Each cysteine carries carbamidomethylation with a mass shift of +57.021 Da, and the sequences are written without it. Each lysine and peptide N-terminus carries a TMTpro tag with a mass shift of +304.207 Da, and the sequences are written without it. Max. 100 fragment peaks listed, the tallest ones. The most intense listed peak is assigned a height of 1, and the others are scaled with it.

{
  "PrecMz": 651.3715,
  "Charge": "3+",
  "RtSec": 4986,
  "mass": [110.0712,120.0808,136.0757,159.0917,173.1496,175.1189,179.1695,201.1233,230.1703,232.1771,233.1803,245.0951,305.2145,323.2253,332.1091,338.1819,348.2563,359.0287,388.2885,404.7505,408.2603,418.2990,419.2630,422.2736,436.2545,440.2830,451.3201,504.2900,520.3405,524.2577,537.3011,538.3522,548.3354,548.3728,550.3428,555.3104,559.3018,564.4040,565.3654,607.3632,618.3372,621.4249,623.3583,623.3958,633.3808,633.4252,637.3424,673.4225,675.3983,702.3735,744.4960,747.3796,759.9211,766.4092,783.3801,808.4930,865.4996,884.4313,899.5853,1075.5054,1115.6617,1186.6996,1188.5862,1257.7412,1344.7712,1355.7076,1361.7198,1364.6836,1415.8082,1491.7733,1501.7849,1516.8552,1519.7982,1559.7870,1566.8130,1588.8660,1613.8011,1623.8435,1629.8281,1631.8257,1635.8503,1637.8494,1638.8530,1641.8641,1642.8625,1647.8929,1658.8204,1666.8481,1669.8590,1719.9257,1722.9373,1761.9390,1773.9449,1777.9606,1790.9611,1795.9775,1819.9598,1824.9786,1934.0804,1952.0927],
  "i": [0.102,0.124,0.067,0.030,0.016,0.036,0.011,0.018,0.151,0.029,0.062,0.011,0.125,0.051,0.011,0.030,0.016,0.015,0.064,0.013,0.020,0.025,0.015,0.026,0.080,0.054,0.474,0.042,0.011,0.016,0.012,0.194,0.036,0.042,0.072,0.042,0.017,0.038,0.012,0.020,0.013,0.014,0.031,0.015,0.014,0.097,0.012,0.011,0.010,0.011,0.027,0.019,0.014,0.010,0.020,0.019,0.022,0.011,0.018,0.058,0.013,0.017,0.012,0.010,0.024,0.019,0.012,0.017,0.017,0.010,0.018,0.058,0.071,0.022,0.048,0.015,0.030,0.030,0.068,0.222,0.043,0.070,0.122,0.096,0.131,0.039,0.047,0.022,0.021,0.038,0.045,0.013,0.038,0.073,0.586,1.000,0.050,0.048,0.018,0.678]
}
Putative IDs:
#1 MTASAASELILSK and a sodium ion in place of a proton (+21.982 Da), position not fixed by the fragments (90%)
Protein's organism: Rattus norvegicus
Ion assignments: y_1 at 451.3201 | y_2 at 538.3522 | y_7 at 1115.6617 | y_8 at 1186.6996 | y_9 at 1257.7412 | y_10 at 1344.7712 | y_11 at 1415.8082 | y_12 at 1516.8552 | b_1 at 436.2545 | b_2 at 537.3011 | b_5 at 766.4092 | b_8 at 1075.5054 | b_9 at 1188.5862 | b_12 at 1501.7849 | y_2-H2O at 520.3405 | y_3-H2O at 633.4252 | a_1 at 408.2603 | parent at 1952.0927 | intact tag at 305.2145

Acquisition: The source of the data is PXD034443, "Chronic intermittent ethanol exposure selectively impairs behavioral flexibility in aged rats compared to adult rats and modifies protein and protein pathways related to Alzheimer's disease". The sample was sourced from Rattus norvegicus. Conditions of this sample: material: hippocampus; time: young adult (8 weeks old at start); tmt mix: ethanol gavage and water gavage rats; fraction: 10. The digesting enzyme was trypsin. The data come from Q Exactive HF.